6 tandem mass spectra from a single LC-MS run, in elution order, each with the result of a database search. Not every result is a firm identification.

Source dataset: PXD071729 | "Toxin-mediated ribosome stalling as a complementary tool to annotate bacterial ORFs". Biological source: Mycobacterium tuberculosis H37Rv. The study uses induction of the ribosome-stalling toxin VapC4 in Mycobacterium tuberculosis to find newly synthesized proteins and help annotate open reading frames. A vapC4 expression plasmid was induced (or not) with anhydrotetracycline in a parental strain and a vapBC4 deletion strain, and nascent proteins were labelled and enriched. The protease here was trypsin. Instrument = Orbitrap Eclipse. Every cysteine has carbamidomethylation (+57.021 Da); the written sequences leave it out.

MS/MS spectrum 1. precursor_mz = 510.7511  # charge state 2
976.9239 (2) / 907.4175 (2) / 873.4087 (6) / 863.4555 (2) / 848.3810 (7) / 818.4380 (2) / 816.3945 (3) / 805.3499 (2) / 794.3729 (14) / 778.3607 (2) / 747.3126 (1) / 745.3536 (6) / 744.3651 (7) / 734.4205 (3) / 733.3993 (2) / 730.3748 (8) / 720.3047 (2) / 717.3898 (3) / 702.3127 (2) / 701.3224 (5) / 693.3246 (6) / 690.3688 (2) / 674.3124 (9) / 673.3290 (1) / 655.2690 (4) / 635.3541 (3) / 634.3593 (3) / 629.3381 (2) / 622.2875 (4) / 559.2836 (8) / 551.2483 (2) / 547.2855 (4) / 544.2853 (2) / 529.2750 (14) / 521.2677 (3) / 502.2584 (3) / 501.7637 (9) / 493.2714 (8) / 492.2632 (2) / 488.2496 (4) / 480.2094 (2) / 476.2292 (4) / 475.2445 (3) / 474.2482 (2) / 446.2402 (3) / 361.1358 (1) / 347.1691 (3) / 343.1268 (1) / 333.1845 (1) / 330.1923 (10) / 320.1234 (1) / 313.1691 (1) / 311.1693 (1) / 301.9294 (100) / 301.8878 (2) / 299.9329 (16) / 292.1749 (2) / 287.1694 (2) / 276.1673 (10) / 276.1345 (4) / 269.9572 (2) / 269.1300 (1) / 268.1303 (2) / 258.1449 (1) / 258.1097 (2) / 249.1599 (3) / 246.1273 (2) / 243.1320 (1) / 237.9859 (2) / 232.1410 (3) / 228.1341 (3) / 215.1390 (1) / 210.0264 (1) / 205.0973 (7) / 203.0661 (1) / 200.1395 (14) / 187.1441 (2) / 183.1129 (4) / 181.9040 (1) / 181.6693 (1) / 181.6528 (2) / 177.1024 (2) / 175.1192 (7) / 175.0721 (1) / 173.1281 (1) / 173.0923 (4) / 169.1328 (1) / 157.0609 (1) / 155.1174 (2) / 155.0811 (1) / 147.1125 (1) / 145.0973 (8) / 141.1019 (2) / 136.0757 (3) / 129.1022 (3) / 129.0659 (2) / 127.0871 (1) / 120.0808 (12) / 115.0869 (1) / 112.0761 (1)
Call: SDTGLTVN[Deamidated]GR
Probability: 90%
Other candidates: none
Formula: C40H69N13O18 | Calculated mass: 1019.4884 Da | Matched intensity: 10% | Residues whose order the peaks leave open: S1-D2
Fragment assignments:
  175.1192 y1
  232.1410 y2
  347.1691 y3
  446.2402 y4
  547.2855 y5
  717.3898 y7
  818.4380 y8
  203.0661 b2
  361.1358 b4
  529.2750 y5-H2O
  343.1268 b4-H2O
  175.0721 a2

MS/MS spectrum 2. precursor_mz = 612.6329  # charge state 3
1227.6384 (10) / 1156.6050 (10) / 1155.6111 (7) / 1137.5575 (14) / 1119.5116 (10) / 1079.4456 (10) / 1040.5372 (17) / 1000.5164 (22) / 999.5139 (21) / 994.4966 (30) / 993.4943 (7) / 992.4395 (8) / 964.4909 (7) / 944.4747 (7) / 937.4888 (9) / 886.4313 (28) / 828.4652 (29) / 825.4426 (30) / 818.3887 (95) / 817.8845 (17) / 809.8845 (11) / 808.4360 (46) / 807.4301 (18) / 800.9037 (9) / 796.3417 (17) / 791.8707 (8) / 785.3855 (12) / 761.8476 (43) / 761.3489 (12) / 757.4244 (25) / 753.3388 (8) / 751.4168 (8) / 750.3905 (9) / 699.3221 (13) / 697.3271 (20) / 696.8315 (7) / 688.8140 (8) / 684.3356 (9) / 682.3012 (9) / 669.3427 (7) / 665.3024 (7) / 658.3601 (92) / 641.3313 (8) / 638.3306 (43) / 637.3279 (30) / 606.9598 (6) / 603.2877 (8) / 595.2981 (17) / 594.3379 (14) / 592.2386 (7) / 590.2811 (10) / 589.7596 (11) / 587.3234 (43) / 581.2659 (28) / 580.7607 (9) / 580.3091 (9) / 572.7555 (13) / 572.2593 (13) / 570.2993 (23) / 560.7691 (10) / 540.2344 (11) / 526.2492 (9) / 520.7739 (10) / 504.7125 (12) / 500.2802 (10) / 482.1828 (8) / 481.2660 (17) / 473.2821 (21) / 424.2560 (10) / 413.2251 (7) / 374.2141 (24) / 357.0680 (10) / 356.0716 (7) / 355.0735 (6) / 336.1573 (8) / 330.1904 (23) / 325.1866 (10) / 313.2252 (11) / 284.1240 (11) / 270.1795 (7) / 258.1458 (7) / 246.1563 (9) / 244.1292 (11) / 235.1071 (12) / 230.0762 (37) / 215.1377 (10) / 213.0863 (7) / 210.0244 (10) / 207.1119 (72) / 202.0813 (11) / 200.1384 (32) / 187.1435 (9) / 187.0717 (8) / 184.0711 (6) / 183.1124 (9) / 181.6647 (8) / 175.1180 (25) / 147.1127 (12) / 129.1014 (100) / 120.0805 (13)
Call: AKIESENPDAVANVQAR + an aluminium ion in place of three protons (+23.958 Da) (site open)
Probability: 90%
Other candidates: none
Fragment assignments:
  175.1180 y1
  246.1563 y2
  374.2141 y3
  473.2821 y4
  587.3234 y5
  658.3601 y6
  757.4244 y7
  828.4652 y8
  1040.5372 y10
  520.7739 y10 2+
  200.1384 b2
  313.2252 b3
  682.3012 b6
  796.3417 b7
  504.7125 b9 2+
  1079.4456 b10
  540.2344 b10 2+
  589.7596 b11 2+
  570.2993 y5-NH3
  641.3313 y6-NH3
  1137.5575 y11-NH3
  753.3388 y14-H2O 2+
  809.8845 y15-H2O 2+
  183.1124 b2-NH3
  580.7607 b11-H2O 2+
  606.9598 precursor-NH3 3+
  284.1240 internal PDA

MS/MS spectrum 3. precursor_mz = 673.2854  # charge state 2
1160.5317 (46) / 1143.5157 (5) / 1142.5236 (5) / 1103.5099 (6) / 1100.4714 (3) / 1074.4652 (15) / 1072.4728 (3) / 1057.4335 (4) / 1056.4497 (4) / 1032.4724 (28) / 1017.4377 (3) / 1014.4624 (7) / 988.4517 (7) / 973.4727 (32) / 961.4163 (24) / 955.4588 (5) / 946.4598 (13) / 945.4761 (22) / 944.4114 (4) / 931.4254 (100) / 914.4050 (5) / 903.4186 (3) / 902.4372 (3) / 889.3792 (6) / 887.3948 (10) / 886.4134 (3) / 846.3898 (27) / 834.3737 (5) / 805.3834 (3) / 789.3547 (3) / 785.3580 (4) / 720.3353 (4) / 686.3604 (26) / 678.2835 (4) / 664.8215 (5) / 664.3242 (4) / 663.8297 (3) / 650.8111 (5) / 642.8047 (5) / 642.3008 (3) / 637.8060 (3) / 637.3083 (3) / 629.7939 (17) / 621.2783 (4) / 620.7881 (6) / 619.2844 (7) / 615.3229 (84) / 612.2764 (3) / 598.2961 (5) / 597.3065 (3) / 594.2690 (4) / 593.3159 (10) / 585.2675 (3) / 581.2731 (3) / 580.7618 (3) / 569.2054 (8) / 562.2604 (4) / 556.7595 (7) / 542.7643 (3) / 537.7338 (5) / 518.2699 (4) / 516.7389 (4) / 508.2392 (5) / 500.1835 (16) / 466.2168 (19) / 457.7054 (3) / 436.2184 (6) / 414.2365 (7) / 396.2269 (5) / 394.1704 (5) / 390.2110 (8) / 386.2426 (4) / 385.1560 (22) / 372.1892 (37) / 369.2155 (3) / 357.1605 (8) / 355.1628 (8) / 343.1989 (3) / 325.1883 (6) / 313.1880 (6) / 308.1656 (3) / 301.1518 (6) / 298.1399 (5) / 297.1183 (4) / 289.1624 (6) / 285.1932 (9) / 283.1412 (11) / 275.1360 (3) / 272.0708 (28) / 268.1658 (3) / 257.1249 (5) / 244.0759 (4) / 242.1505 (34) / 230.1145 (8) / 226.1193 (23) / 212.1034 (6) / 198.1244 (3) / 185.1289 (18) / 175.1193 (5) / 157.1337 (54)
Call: CQ[Ammonia-loss]LDCAPQTNR
Probability: 75%
Other candidates: other, probability 25%
Fragment assignments:
  175.1193 y1
  289.1624 y2
  390.2110 y3
  518.2699 y4
  615.3229 y5
  308.1656 y5 2+
  686.3604 y6
  846.3898 y7
  961.4163 y8
  272.0708 b2
  385.1560 b3
  500.1835 b4
  597.3065 y5-H2O
  598.2961 y5-NH3
  244.0759 a2
  357.1605 a3

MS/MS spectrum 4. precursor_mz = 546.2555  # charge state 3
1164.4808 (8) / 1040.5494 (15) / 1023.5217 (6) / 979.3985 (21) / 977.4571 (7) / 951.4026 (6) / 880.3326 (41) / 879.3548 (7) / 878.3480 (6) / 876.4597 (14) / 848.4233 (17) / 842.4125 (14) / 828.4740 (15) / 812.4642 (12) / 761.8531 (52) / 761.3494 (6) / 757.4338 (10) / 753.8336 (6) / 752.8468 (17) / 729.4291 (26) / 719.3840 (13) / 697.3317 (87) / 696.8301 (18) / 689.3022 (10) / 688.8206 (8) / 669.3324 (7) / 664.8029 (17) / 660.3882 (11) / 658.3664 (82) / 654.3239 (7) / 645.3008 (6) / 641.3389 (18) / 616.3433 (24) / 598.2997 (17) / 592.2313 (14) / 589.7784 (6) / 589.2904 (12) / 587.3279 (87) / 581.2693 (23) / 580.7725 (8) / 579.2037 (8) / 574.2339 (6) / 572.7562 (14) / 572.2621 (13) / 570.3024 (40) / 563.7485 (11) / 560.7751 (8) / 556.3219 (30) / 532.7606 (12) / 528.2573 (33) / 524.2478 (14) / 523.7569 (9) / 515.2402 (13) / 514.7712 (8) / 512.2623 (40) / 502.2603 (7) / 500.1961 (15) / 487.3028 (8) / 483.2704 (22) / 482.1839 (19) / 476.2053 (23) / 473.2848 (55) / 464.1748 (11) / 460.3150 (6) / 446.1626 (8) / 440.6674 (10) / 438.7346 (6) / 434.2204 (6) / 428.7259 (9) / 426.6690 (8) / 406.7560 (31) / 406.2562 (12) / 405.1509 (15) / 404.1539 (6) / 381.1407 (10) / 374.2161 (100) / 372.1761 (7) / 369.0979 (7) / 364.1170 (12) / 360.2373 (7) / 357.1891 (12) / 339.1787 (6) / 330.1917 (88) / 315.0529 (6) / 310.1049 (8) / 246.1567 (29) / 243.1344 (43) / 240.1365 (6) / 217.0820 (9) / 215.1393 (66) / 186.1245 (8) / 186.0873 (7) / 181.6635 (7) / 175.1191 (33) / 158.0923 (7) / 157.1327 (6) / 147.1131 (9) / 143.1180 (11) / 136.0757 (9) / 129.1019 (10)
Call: IESENPDAVANVQAR + an aluminium ion in place of three protons (+23.958 Da) (site open)
Probability: 90%
Other candidates: none
Fragment assignments:
  175.1191 y1
  246.1567 y2
  374.2161 y3
  473.2848 y4
  587.3279 y5
  658.3664 y6
  757.4338 y7
  828.4740 y8
  532.7606 y10 2+
  589.7784 y11 2+
  243.1344 b2
  880.3326 b8
  979.3985 b9
  1164.4808 b11
  158.0923 y1-NH3
  357.1891 y3-NH3
  570.3024 y5-NH3
  641.3389 y6-NH3
  523.7569 y10-H2O 2+
  524.2478 y10-NH3 2+
  580.7725 y11-H2O 2+
  581.2693 y11-NH3 2+
  645.3008 y12-H2O 2+
  689.3022 y13-NH3 2+
  753.8336 y14-NH3 2+
  215.1393 a2
  951.4026 a9
  186.0873 internal AN
  217.0820 internal ES
  592.2313 internal PD[Cation:Al]AVAN

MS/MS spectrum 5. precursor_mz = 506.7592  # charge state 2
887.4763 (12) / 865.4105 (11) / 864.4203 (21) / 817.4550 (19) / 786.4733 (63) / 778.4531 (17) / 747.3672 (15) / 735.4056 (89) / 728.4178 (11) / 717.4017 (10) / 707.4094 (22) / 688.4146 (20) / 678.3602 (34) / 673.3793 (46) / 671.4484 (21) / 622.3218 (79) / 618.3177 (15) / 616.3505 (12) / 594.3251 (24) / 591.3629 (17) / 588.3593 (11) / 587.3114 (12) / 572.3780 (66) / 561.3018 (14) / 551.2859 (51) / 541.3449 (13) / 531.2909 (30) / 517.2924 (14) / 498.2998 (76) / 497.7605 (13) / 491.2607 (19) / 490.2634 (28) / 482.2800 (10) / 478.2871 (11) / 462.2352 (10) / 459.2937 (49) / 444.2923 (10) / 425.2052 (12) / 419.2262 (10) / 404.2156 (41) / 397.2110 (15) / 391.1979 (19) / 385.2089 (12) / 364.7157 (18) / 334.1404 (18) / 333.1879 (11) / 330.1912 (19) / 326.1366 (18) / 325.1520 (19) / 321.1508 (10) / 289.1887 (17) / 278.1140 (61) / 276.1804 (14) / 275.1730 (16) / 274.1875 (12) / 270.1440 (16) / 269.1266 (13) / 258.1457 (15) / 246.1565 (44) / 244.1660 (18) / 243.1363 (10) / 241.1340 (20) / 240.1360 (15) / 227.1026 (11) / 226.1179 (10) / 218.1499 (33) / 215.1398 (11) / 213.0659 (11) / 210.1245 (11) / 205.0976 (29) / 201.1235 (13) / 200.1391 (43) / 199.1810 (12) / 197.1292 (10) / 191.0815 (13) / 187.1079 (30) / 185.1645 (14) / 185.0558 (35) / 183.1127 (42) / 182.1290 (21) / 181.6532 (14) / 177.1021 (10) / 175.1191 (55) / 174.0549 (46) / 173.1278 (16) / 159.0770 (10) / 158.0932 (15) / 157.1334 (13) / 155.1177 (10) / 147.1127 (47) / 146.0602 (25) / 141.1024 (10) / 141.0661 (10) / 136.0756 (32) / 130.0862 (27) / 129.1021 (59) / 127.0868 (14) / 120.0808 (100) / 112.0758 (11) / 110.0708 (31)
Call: SW[Trp->Kynurenin]LAFGAEK
Probability: 85%
Other candidates: other, probability 15%
Formula: C47H69N11O14 | Calculated mass: 1011.5025 Da | Matched intensity: 25% | Residues whose order the peaks leave open: S1-W2, G6-E8
Fragment assignments:
  147.1127 y1
  404.2156 y4
  551.2859 y5
  622.3218 y6
  735.4056 y7
  278.1140 b2
  391.1979 b3
  462.2352 b4
  129.1021 y1-H2O
  130.0862 y1-NH3
  258.1457 y2-H2O
  717.4017 y7-H2O
  120.0808 imm(F)

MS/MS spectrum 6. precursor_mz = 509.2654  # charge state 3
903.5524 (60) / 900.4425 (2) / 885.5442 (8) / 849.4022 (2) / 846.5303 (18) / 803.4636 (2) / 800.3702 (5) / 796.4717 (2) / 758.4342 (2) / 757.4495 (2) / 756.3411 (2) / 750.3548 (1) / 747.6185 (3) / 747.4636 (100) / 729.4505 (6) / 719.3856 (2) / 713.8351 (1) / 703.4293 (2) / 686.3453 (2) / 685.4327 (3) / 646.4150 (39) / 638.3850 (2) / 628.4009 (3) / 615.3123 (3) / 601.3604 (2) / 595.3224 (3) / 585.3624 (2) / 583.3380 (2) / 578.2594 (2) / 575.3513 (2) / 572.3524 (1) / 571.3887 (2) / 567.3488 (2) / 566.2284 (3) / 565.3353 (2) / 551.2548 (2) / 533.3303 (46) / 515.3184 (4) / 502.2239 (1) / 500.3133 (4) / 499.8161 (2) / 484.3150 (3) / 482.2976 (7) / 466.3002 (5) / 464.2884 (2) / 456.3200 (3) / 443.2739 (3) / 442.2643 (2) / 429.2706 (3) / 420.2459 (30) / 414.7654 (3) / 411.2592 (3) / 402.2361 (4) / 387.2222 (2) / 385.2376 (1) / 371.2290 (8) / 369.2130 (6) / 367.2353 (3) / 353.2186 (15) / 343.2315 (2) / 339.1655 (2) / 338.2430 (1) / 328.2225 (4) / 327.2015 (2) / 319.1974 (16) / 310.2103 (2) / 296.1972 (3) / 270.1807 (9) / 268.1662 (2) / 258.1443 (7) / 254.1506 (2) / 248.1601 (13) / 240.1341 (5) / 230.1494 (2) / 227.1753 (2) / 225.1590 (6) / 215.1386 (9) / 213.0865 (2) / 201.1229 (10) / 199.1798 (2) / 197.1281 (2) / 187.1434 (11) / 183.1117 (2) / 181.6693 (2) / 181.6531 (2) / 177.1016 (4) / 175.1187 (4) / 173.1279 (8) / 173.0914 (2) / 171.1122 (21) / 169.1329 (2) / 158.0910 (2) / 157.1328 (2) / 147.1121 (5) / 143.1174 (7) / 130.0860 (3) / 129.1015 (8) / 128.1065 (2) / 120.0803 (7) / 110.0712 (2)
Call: GVTLISM[Oxidation]PQFDATK at M+2
Probability: 75%
Other candidates: other, probability 25%
Fragment assignments:
  147.1121 y1
  248.1601 y2
  319.1974 y3
  258.1443 b3
  371.2290 b4
  484.3150 b5
  130.0860 y1-NH3
  240.1341 b3-H2O
  353.2186 b4-H2O
  466.3002 b5-H2O
  129.1015 a2
  230.1494 a3
  343.2315 a4
  456.3200 a5
  120.0803 imm(F)